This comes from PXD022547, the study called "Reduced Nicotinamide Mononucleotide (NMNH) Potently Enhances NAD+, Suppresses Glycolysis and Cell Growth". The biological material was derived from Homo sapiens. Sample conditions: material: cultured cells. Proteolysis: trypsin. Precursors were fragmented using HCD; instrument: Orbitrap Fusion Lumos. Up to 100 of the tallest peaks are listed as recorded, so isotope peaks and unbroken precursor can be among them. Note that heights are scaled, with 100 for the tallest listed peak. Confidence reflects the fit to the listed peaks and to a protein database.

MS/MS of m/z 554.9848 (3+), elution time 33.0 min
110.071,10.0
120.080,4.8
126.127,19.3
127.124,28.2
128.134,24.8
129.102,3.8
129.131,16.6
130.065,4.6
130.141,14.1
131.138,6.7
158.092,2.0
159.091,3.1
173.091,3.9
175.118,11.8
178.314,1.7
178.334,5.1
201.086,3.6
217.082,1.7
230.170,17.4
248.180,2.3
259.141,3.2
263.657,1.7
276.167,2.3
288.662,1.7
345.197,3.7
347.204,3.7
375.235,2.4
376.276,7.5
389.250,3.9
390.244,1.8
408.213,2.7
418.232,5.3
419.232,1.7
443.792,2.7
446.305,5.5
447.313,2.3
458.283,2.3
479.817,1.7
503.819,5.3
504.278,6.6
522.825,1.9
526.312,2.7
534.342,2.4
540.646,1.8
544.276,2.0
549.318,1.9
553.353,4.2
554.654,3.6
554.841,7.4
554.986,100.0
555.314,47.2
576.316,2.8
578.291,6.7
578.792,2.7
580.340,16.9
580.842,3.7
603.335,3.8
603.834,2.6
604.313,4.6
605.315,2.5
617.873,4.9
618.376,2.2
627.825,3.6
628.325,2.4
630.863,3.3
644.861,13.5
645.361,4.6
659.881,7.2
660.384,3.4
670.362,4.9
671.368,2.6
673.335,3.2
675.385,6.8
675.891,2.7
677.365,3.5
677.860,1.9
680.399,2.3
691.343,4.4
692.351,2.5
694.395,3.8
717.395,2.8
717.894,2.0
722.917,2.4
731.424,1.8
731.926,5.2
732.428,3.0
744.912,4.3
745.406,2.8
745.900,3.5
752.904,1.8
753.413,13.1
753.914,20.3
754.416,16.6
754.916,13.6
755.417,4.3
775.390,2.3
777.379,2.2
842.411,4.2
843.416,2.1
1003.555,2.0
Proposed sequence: [TMT6plex]-DIAK[TMT6plex]ASDEVTR
Certainty: 99%
Chemical formula: C65[13C]8H125N17[15N]2O24 | Error: -1.7 ppm | Bonds covered: 8 of 10 | Protein's organism: Homo sapiens | Residues the ladder does not order: A3-K4, A5-S6
Fragment annotation: 175.118 y1 | 276.167 y2 | 375.235 y3 | 504.278 y4 | 777.379 y7 | 603.335 y9(2+) | 659.881 y10(2+) | 345.197 b1 | 458.283 b2 | 443.792 b4(2+) | 522.825 b6(2+) | 580.340 b7(2+) | 644.861 b8(2+) | 694.395 b9(2+) | 744.912 b10(2+) | 158.092 y1-NH3 | 259.141 y2-NH3 | 554.986 parent(3+) | 230.170 whole tag | 126.127 reporter | 127.124 reporter | 128.134 reporter | 129.131 reporter | 130.141 reporter | 131.138 reporter | 580.842 b7(2+) iso1 | 603.834 y9(2+) iso1 | 645.361 b8(2+) iso1 | 660.384 y10(2+) iso1